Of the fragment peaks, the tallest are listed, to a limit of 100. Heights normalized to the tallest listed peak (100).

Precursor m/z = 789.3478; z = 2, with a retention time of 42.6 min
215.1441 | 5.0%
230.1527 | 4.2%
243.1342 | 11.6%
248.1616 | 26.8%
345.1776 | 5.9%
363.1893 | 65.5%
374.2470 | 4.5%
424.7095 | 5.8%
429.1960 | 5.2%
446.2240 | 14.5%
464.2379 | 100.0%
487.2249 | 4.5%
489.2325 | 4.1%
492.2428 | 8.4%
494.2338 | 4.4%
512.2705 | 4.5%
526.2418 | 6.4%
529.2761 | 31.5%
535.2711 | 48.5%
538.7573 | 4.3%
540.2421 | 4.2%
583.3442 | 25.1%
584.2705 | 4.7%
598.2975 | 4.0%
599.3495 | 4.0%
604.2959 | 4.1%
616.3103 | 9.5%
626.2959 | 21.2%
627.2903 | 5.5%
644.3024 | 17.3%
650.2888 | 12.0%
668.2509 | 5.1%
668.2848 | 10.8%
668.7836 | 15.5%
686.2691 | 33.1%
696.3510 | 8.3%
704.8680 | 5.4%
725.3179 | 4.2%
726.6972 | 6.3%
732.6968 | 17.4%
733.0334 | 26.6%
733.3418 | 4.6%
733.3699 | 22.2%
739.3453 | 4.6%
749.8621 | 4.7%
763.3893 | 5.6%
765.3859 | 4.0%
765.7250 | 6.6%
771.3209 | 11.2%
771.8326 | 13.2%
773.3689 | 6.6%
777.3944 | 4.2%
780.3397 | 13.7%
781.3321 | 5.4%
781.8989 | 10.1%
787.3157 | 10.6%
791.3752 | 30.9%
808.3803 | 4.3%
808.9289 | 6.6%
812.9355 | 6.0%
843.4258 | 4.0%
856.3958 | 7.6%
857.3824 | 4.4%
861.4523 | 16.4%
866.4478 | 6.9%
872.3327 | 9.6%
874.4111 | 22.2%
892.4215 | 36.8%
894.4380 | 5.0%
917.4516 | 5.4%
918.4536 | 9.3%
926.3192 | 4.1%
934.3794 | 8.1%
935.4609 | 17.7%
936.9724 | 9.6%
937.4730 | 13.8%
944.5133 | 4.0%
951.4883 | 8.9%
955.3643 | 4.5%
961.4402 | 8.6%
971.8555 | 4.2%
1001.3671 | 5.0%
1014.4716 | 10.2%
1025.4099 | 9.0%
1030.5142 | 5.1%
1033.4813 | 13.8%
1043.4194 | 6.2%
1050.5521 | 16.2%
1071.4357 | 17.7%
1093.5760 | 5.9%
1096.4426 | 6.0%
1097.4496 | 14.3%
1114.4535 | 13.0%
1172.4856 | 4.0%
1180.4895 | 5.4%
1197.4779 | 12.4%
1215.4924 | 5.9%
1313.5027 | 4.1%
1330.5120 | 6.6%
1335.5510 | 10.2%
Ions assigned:
464.2379	y4
363.1893	y3
535.2711	y5
892.4215	b7
686.2691	y6
791.3752	b6
248.1616	y2
874.4111	b7-H2O
626.2959	b5-H2O
1071.4357	y9
644.3024	b5
668.7836	y11++ isotope
446.2240	y4-H2O
780.3397	parent-H2O++
1114.4535	b9
1197.4779	b10-H2O
243.1342	b2
668.2848	y11++
787.3157	y7
1335.5510	y11
616.3103	a5
1025.4099	b8-H2O
934.3794	y8
1330.5120	b11
773.3689	b6-H2O
1043.4194	b8
1096.4426	b9-H2O
345.1776	y3-H2O
1215.4924	b10
668.2509	y6-H2O
230.1527	y2-H2O
489.2325	b4-H2O
1172.4856	y10
Suggested sequence: EIYTHFTC(+47.98)ATDTK
Confidence: 0.90
Modifications: trioxidation on C8
Chemical formula: C67H100N16O26S
Calculated monoisotopic mass: 1576.6715 Da
Precursor mass error: +6.0 ppm
Explained intensity: 53%
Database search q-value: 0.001
Order not shown by the fragments: E1-I2, T12-K13

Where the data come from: Organism of origin: Homo sapiens. Experimental condition: material: cerebral cortex; clinical group: chronic traumatic encephalopathy; extract: sarkosyl-insoluble fraction. The proteins were cleaved with trypsin. For these measurements the instrument was timsTOF Pro.